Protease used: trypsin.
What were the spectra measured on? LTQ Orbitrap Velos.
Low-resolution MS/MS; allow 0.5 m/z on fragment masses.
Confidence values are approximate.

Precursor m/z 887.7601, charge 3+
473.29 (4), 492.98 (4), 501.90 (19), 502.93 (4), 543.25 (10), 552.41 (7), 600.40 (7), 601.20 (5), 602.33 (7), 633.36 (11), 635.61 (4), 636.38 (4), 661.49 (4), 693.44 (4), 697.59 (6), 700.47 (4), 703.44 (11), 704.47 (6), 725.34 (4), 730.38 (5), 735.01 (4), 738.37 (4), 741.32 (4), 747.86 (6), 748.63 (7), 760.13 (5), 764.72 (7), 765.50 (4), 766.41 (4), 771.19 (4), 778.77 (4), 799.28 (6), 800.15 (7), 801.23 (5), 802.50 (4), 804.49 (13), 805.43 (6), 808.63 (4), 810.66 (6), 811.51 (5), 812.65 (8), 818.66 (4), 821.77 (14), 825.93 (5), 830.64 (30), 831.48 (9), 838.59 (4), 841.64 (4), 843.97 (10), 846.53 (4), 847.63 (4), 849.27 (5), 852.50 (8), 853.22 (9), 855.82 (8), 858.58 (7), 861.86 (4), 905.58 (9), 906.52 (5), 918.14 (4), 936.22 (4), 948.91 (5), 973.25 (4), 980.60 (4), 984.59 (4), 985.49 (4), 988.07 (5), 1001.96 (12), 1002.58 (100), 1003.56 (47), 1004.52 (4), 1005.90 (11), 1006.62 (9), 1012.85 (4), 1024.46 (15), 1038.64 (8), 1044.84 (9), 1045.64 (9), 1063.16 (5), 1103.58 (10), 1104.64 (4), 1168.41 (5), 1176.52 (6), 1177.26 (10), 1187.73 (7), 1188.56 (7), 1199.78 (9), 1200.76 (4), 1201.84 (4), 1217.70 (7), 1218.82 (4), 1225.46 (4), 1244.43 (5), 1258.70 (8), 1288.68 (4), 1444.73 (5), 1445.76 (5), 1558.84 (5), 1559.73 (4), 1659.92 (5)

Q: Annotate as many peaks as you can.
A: 473.29 (y4), 501.90 (y9++), 602.33 (y5), 633.36 (b5), 703.44 (y6), 704.47 (y6 iso1), 730.38 (b6-H2O), 804.49 (y7), 805.43 (y7 iso1), 821.77 (b14-H2O++ or b14-NH3++), 830.64 (b14++), 905.58 (y8), 906.52 (y8 iso1), 984.59 (y9-H2O), 1002.58 (y9), 1003.56 (y9 iso1), 1006.62 (b8-H2O or y18-NH3++), 1024.46 (b8), 1103.58 (y10), 1104.64 (y10 iso1), 1217.70 (y11), 1218.82 (y11 iso1), 1258.70 (b10), 1288.68 (y12), 1444.73 (b12), 1445.76 (b12 iso1), 1558.84 (b13), 1559.73 (b13 iso1), 1659.92 (b14)

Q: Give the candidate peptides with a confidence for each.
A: YKDLIDEFYADANTPTTTENALR
Confidence: high
Close rivals: none found